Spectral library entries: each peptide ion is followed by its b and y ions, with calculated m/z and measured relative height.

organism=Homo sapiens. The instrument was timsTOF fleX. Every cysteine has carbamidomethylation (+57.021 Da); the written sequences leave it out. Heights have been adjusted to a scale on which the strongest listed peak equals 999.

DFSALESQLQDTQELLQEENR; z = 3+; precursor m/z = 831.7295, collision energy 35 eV
-----
263.103, 202 <b2>
289.162, 103 <y2>
338.156, 92 <y5++>
350.135, 125 <b3>
394.698, 174 <y6++>
418.204, 187 <y3>
421.172, 594 <b4>
451.241, 433 <y7++>
515.762, 262 <y8++>
534.256, 539 <b5>
547.247, 757 <y4>
579.791, 174 <y9++>
630.315, 482 <y10++>
663.298, 718 <b6>
675.306, 999 <y5>
687.828, 165 <y11++>
750.330, 187 <b7>
751.858, 154 <y12++>
788.390, 719 <y6>
808.400, 444 <y13++>
872.429, 191 <y14++>
878.389, 269 <b8>
901.474, 731 <y7>
915.945, 202 <y15++>
980.466, 251 <y16++>
991.473, 185 <b9>
1030.516, 262 <y8>
1037.008, 264 <y17++>
1072.527, 152 <y18++>
1116.043, 286 <y19++>
1119.532, 110 <b10>
1158.575, 24 <y9>
1234.559, 191 <b11>
1259.623, 154 <y10>
1335.606, 88 <b12>
1374.650, 224 <y11>
1463.665, 130 <b13>
1592.708, 31 <b14>
-----

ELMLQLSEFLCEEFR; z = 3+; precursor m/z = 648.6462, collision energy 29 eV
-----
243.134, 203 <b2>
322.187, 211 <y2>
374.174, 153 <b3>
427.197, 282 <y6++>
451.230, 167 <y3>
500.731, 405 <y7++>
580.273, 200 <y4>
608.769, 203 <y9++>
615.317, 175 <b5>
665.311, 192 <y10++>
728.401, 148 <b6>
729.340, 430 <y11++>
740.303, 999 <y5>
853.387, 257 <y6>
944.476, 197 <b8>
1000.456, 170 <y7>
1091.544, 137 <b9>
1216.530, 137 <y9>
1364.659, 183 <b11>
-----

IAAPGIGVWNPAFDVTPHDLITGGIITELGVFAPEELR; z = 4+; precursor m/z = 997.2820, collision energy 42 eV
-----
288.203, 284 <y2>
431.227, 246 <y7++>
523.324, 236 <b6>
580.345, 204 <b7>
643.341, 999 <y5>
679.414, 166 <b8>
680.859, 380 <y12++>
714.378, 405 <y6>
861.446, 536 <y7>
865.493, 185 <b9>
960.515, 217 <y8>
979.536, 160 <b10>
1017.536, 361 <y9>
1130.620, 153 <y10>
1200.621, 306 <b24++>
1257.163, 303 <b25++>
1259.663, 243 <y11>
1313.705, 271 <b26++>
1360.711, 102 <y12>
1364.229, 38 <b27++>
1428.750, 227 <b28++>
1513.803, 191 <b30++>
-----

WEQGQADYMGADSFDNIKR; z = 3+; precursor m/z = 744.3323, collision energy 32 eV
-----
316.129, 786 <b2>
501.209, 90 <b4>
561.781, 98 <y10++>
627.301, 688 <y11++>
629.268, 516 <b5>
645.368, 467 <y5>
766.346, 884 <y13++>
801.865, 679 <y14++>
865.894, 442 <y15++>
879.468, 205 <y7>
894.404, 590 <y16++>
958.434, 197 <y17++>
1022.955, 999 <y18++>
-----

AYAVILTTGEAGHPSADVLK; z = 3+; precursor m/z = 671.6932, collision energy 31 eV
-----
306.145, 575 <b3>
405.213, 787 <b4>
497.769, 999 <y10++>
518.297, 654 <b5>
590.801, 752 <y12++>
631.381, 398 <b6>
641.325, 469 <y13++>
691.849, 407 <y14++>
729.414, 637 <y7>
748.391, 690 <y15++>
804.933, 990 <y16++>
854.467, 495 <y17++>
866.473, 115 <y8>
889.986, 601 <y18++>
890.498, 699 <b9>
1180.596, 389 <y12>
1382.691, 221 <y14>
-----

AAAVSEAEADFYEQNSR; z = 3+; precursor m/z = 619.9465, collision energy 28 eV
-----
214.119, 278 <b3>
313.187, 526 <b4>
376.194, 431 <y3>
398.683, 579 <y6++>
504.252, 999 <y4>
529.262, 59 <b6>
529.731, 633 <y8++>
565.249, 698 <y9++>
600.299, 573 <b7>
633.295, 491 <y5>
665.289, 384 <y11++>
729.341, 360 <b8>
773.326, 461 <y13++>
796.358, 189 <y6>
800.378, 597 <b9>
822.860, 438 <y14++>
915.405, 798 <b10>
943.427, 390 <y7>
1058.454, 242 <y8>
1062.474, 349 <b11>
1129.491, 65 <y9>
-----

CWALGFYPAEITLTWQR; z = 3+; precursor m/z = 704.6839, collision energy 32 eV
-----
303.178, 242 <y2>
347.117, 411 <b2>
402.722, 256 <y6++>
418.154, 280 <b3>
459.264, 120 <y7++>
489.257, 544 <y3>
531.238, 122 <b4>
588.260, 376 <b5>
590.305, 490 <y4>
607.830, 338 <y10++>
689.362, 177 <y11++>
703.389, 839 <y5>
735.328, 512 <b6>
804.436, 999 <y6>
883.467, 133 <y15++>
898.392, 506 <b7>
917.520, 392 <y7>
976.507, 139 <y16++>
995.444, 166 <b8>
1046.563, 76 <y8>
1066.481, 210 <b9>
1117.600, 248 <y9>
1195.524, 256 <b10>
1214.653, 166 <y10>
1308.608, 120 <b11>
1409.656, 65 <b12>
-----

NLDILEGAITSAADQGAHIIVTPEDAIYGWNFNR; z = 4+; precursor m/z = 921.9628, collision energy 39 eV
-----
228.134, 145 <b2>
289.162, 155 <y2>
343.161, 459 <b3>
368.680, 201 <y5++>
436.230, 76 <y3>
456.245, 243 <b4>
478.722, 428 <y7++>
535.264, 159 <y8++>
550.273, 304 <y4>
569.329, 306 <b5>
570.783, 136 <y9++>
628.296, 160 <y10++>
698.372, 292 <b6>
736.353, 751 <y5>
741.344, 724 <y12++>
755.393, 174 <b7>
791.868, 185 <y13++>
793.374, 861 <y6>
826.430, 334 <b8>
841.402, 120 <y14++>
889.439, 126 <b18++>
897.944, 181 <y15++>
939.515, 103 <b9>
945.981, 103 <b19++>
954.486, 124 <y16++>
956.437, 999 <y7>
1002.523, 306 <b20++>
1040.562, 73 <b10>
1052.058, 143 <b21++>
1069.521, 214 <y8>
1087.045, 69 <y19++>
1102.582, 409 <b22++>
1127.594, 67 <b11>
1140.558, 178 <y9>
1208.588, 109 <y21++>
1215.629, 113 <b24++>
1244.106, 44 <y22++>
1255.585, 88 <y10>
1269.668, 124 <b13>
1273.143, 122 <b25++>
1279.625, 155 <y23++>
1308.661, 584 <b26++>
1365.203, 151 <b27++>
1373.665, 120 <y25++>
1384.628, 78 <y11>
1384.695, 69 <b14>
1446.735, 130 <b28++>
1475.246, 69 <b29++>
1481.681, 48 <y12>
1558.757, 55 <y29++>
1582.729, 46 <y13>
1681.797, 84 <y14>
-----

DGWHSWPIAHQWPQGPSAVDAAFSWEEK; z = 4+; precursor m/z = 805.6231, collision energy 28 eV
-----
405.198, 338 <y3>
413.193, 381 <y6++>
448.711, 510 <y7++>
484.230, 510 <y8++>
496.194, 349 <b4>
541.743, 478 <y9++>
591.277, 365 <y4>
626.796, 188 <y11++>
658.302, 371 <b11++>
678.309, 999 <y5>
718.838, 462 <y13++>
747.349, 510 <y14++>
751.342, 564 <b12++>
769.305, 269 <b6>
825.378, 854 <y6>
863.897, 591 <b14++>
892.408, 344 <b15++>
896.415, 478 <y7>
940.934, 516 <b16++>
967.452, 263 <y8>
984.450, 537 <b17++>
1019.969, 559 <b18++>
1069.503, 258 <b19++>
1082.479, 290 <y9>
1085.503, 387 <y19++>
1127.017, 489 <b20++>
1181.547, 354 <y10>
1198.054, 344 <b22++>
1315.597, 274 <b11>
-----

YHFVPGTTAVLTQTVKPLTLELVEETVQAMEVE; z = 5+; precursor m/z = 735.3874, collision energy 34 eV
-----
247.129, 400 <y2>
376.171, 414 <y3>
448.198, 496 <b3>
452.222, 999 <b8++>
537.274, 548 <b10++>
547.266, 703 <b4>
593.816, 429 <b11++>
701.341, 348 <b6>
706.308, 340 <y6>
758.893, 710 <b14++>
802.388, 681 <b7>
974.473, 348 <b9>
1073.542, 104 <b10>
1149.131, 821 <b21++>
1164.509, 266 <y10>
1385.743, 829 <y25++>
-----

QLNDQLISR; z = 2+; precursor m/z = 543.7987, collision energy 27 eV
-----
262.151, 979 <y2>
356.193, 509 <b3>
375.235, 842 <y3>
471.220, 509 <b4>
488.319, 999 <y4>
616.378, 519 <y5>
712.362, 539 <b6>
731.405, 705 <y6>
825.446, 98 <b7>
845.448, 598 <y7>
-----

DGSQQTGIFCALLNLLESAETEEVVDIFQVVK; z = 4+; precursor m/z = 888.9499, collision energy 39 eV
-----
246.181, 124 <y2>
260.088, 115 <b3>
345.250, 268 <y3>
388.146, 145 <b4>
473.308, 275 <y4>
474.282, 249 <y8++>
516.205, 260 <b5>
523.816, 130 <y9++>
588.337, 273 <y10++>
617.253, 115 <b6>
620.377, 202 <y5>
652.858, 273 <y11++>
674.274, 92 <b7>
703.382, 147 <y12++>
733.461, 239 <y6>
787.358, 330 <b8>
803.422, 134 <y14++>
846.938, 130 <y15++>
848.488, 999 <y7>
911.459, 209 <y16++>
934.427, 183 <b9>
947.556, 494 <y8>
968.002, 311 <y17++>
1024.544, 155 <y18++>
1046.625, 209 <y9>
1081.565, 168 <y19++>
1094.457, 109 <b10>
1138.107, 132 <y20++>
1165.494, 226 <b11>
1175.667, 179 <y10>
1194.649, 119 <y21++>
1278.578, 190 <b12>
1304.710, 89 <y11>
1391.662, 85 <b13>
1405.757, 128 <y12>
1468.770, 51 <y26++>
1505.705, 21 <b14>
1534.800, 70 <y13>
-----

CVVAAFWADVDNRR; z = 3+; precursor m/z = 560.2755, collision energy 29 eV
-----
359.175, 121 <b3>
430.212, 529 <b4>
501.249, 197 <b5>
516.255, 519 <y8++>
589.789, 282 <y9++>
625.307, 358 <y10++>
659.358, 435 <y5>
660.826, 461 <y11++>
710.360, 999 <y12++>
774.385, 457 <y6>
845.422, 511 <y7>
-----